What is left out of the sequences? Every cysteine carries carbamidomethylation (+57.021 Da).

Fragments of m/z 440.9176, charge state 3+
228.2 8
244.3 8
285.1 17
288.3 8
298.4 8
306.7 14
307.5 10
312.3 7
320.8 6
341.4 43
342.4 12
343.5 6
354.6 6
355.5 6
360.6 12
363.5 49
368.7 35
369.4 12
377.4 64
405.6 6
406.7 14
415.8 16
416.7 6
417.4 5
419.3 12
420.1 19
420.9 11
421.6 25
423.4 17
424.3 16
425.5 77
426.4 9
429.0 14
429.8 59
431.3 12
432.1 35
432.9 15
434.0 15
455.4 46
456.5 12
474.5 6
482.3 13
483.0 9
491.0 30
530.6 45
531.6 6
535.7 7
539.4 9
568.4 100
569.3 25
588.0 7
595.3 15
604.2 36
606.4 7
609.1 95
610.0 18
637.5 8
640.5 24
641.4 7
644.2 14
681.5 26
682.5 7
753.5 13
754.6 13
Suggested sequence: NFHQLLLNPPK (99%)
Calculated mass: 1319.7350 Da; Explained intensity: 42%; Protein: Serine/threonine-protein phosphatase 6 regulatory subunit 2 (Ppp6r2, Q8R3Q2); Stretches of unproven order: H3-L5
Fragment matches: 228.2 y4^2; 244.3 y2; 285.1 y5^2; 320.8 b5^2; 341.4 y3 or y6^2; 377.4 b6^2; 434.0 b7^2; 455.4 y4; 456.5 y4 isotope; 491.0 b8^2; 530.6 y9^2; 539.4 b9^2; 568.4 y5; 569.3 y5 isotope; 588.0 b10^2; 604.2 y10^2; 640.5 b5; 641.4 b5 isotope; 681.5 y6; 682.5 y6 isotope; 753.5 b6

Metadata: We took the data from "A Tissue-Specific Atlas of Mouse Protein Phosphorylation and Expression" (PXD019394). The material is from Mus musculus. Conditions of this sample: run type: fraction series; material: brain; extract: whole proteome, in-gel tryptic digest; fraction: 4. Digestion was done with trypsin. Fragmentation: CID; instrument: LTQ Orbitrap. Fragments were measured at unit resolution, so match them within 0.5 m/z.